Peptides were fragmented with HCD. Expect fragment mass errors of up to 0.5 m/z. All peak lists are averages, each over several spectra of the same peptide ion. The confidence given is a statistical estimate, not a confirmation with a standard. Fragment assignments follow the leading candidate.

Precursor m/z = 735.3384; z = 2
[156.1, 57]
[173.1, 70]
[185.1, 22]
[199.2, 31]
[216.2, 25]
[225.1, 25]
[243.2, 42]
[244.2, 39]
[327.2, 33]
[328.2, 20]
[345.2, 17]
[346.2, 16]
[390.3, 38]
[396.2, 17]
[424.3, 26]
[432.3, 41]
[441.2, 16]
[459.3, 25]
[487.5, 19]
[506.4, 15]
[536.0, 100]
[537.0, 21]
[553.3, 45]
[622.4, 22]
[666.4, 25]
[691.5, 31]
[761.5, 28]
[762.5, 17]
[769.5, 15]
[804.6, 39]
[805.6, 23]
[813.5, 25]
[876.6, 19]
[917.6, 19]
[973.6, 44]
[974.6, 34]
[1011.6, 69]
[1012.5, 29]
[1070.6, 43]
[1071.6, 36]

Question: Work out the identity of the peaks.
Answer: y1 +H at 156.1, y2 +S at 243.2, y3 +F at 390.3, y4 +Y at 553.3, y5 +L at 666.4, y6 +F at 813.5, y8 +PT at 1011.6, y8^2+ at 506.4, b2 +DG at 173.1, b4 +AT at 345.2, b5 +N at 459.3, b8 +PTF at 804.6, b9 +L at 917.6, y2-H2O at 225.1, b4-H2O at 327.2, b5-H2O at 441.2, a3 at 216.2, b8 iso1 at 805.6, y8 iso1 at 1012.5

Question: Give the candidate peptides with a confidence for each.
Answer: DGATNPTFLYFSH
ID confidence: 99%
Also possible: none found

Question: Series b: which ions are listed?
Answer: b2, b4, b5, b8 and b9.